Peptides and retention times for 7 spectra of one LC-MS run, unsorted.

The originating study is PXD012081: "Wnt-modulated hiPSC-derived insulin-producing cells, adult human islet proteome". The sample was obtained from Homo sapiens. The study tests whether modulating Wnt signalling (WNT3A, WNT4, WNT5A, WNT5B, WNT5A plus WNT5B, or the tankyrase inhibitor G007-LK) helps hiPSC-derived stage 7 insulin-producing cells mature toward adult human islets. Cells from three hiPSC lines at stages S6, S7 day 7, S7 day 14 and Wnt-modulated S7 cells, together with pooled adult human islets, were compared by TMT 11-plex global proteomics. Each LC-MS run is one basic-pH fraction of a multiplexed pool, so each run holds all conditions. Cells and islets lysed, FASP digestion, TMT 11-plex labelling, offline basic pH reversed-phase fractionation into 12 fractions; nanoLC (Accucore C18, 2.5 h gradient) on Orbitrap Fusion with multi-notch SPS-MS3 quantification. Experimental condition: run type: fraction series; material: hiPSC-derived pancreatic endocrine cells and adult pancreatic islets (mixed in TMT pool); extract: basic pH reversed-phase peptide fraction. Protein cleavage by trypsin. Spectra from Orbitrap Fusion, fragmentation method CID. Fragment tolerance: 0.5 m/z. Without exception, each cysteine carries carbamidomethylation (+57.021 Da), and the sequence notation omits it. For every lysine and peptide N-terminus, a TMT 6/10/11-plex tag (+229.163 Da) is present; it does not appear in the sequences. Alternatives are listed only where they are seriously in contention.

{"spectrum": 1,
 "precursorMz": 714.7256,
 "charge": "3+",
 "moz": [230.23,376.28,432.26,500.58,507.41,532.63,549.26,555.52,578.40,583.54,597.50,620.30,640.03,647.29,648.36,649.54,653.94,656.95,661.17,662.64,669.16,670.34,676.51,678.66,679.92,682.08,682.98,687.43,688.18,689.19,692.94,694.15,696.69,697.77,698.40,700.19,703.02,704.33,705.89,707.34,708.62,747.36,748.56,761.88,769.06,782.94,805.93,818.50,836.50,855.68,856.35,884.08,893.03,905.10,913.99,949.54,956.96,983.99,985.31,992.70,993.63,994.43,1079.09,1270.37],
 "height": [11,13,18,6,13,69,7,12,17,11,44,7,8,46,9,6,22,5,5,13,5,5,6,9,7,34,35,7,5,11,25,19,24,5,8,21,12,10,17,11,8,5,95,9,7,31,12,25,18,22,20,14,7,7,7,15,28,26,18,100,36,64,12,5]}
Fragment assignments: b6 2+ at 532.63, b7 2+ at 597.50, b10 2+ at 782.94, b11 2+ or y5-H2O at 818.50, b8 2+ at 653.94, y11 2+ at 856.35, b2 at 432.26, y5 at 836.50, y3 at 578.40, y6 at 949.54, b12 2+ at 884.08, y1 at 376.28, y2 at 507.41, y10 2+ at 805.93, y4 or b5 at 707.34, y9 2+ at 761.88, b4 at 620.30
Likeliest peptide: SDTSSKEIEEAMK (99%)
RT (min): 59.8

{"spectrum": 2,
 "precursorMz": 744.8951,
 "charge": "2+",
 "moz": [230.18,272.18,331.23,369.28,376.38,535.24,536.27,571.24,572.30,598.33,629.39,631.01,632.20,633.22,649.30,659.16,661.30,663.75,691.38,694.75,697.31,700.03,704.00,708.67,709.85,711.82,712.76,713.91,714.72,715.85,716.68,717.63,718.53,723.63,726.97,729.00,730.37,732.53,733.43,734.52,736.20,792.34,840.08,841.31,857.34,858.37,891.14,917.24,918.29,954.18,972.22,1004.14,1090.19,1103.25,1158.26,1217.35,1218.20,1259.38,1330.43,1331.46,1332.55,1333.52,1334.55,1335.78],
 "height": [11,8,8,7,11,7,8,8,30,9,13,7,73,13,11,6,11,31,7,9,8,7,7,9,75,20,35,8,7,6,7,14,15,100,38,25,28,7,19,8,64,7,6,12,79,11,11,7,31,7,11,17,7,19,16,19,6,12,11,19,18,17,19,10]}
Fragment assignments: y7 at 857.34, b3 at 632.20, b7 at 1103.25, b8 at 1217.35, b6 at 1004.14, y9 at 1158.26, b3 13C at 633.22, y7 13C at 858.37, b5 at 891.14, y8 at 972.22, y5 at 598.33, y6 at 697.31, y8-H2O at 954.18, b4 at 792.34, b8 13C at 1218.20, y7-NH3 at 840.08
Likeliest peptide: TWDCVLVNPR (99%)
RT (min): 97.4

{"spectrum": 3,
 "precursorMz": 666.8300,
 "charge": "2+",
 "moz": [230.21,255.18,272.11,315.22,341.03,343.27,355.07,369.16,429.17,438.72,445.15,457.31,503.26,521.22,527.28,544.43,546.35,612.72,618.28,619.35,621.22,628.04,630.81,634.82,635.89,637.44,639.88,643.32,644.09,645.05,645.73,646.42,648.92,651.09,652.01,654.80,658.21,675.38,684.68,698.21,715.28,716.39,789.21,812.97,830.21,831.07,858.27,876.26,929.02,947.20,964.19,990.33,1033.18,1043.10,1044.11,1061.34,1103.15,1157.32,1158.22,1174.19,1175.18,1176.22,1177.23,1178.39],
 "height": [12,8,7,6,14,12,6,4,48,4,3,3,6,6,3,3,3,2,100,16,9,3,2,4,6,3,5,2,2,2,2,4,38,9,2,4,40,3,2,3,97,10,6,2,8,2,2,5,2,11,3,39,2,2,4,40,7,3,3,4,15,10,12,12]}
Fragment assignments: b3 at 618.28, y7 at 715.28, b8 at 1061.34, y9 at 990.33, b3 13C at 619.35, b1 at 343.27, y7 13C at 716.39, y8 at 830.21, y2 at 272.11, a1 at 315.22, b2 at 503.26, b5 at 789.21, b6 at 876.26, y3-NH3 at 369.16, y5-NH3 at 527.28, y7-NH3 at 698.21, y4 at 457.31, b4 at 675.38, y8 13C at 831.07, b6-H2O at 858.27
Likeliest peptide: ICDGNSANPR (99%)
RT (min): 18.3

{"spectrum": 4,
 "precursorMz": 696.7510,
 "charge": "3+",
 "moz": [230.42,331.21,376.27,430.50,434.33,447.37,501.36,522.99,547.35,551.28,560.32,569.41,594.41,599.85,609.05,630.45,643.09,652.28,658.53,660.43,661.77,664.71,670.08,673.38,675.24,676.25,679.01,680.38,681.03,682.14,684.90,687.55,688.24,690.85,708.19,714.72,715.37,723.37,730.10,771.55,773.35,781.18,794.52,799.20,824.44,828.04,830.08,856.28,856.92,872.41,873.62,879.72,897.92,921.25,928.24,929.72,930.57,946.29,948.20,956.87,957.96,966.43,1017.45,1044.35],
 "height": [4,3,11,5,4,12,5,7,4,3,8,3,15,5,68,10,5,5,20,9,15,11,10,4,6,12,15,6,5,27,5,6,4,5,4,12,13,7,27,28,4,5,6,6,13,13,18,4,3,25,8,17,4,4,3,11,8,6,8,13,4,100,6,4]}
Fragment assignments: b8 2+ at 609.05, b11 2+ at 771.55, y12 2+ at 730.10, y8 at 872.41, b9 2+ at 658.53, y14 2+ at 830.08, y15 2+ at 879.72, b12 2+ at 828.04, b10 2+ at 715.37, b4 at 630.45, y6 at 660.43, y13 2+ at 794.52, b5 at 687.55, b2 at 430.50, b3 at 501.36, y5 at 547.35, y4 at 434.33, b1 at 331.21
Likeliest peptide: TVAEGKGDVILIGTTR (99%)
RT (min): 102.0

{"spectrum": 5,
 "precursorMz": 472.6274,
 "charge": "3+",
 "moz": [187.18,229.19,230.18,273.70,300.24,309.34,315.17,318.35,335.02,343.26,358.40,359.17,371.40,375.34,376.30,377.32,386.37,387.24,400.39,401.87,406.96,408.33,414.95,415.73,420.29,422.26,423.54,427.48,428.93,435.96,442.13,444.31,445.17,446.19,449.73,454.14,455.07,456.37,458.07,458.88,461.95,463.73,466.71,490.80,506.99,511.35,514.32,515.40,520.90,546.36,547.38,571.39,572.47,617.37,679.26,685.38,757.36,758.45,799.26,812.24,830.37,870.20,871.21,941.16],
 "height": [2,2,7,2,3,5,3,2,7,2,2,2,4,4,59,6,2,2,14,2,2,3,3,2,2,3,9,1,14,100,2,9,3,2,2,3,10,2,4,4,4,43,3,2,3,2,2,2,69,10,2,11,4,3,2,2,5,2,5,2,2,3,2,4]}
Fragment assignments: b6 2+ at 435.96, b8 2+ at 520.90, y1 at 376.30, b5 2+ at 400.39, b3 at 571.39, y3 at 546.36, y6 2+ at 423.54, y1 13C at 377.32, b5 at 799.26, y4 2+ at 309.34, b3 13C at 572.47, y4 at 617.37, y3 13C at 547.38
Likeliest peptide: EVIPMAAVK (99%)
RT (min): 109.8

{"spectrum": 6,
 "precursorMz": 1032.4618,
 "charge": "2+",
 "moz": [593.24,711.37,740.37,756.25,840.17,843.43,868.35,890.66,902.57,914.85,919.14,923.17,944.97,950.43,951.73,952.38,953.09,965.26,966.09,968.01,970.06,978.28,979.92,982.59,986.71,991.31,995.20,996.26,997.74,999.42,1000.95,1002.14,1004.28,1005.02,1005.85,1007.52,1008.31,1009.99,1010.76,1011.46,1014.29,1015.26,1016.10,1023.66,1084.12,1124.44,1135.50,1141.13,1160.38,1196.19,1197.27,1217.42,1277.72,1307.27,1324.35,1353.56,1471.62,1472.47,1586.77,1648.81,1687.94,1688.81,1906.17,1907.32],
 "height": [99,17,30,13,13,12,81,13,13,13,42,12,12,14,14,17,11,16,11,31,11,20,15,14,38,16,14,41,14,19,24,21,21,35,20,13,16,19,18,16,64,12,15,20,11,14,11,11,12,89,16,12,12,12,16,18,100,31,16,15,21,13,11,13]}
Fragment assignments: y12 at 1471.62, b3 at 593.24, y10 at 1196.19, b5 at 868.35, y12 13C at 1472.47, b4 at 740.37, precursor-H2O 2+ at 1023.66, y8 at 952.38, y10 13C at 1197.27, b6 at 965.26, y13 at 1586.77, y11 at 1324.35, b11 at 1648.81, b6 13C at 966.09
Likeliest peptide: FTDFQPFCCSESGPR (99%)
RT (min): 127.7

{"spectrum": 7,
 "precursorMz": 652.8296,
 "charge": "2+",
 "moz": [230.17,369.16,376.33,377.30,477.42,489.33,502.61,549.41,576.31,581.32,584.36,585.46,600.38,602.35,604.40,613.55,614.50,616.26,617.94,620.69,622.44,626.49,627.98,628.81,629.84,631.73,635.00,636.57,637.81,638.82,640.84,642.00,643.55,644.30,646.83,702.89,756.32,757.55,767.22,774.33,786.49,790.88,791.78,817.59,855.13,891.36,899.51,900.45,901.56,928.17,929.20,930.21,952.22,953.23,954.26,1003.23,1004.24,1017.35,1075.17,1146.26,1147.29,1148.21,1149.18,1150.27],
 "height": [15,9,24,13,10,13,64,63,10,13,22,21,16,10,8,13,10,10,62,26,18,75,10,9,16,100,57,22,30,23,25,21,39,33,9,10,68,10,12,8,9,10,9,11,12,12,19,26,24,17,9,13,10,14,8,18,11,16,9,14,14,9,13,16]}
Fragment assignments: y6 at 756.32, b3 at 549.41, precursor-H2O 2+ at 643.55, b7 at 1017.35, b6 at 930.21, b5 at 767.22
Likeliest peptide: FGDMSYSIR (95%)
RT (min): 84.8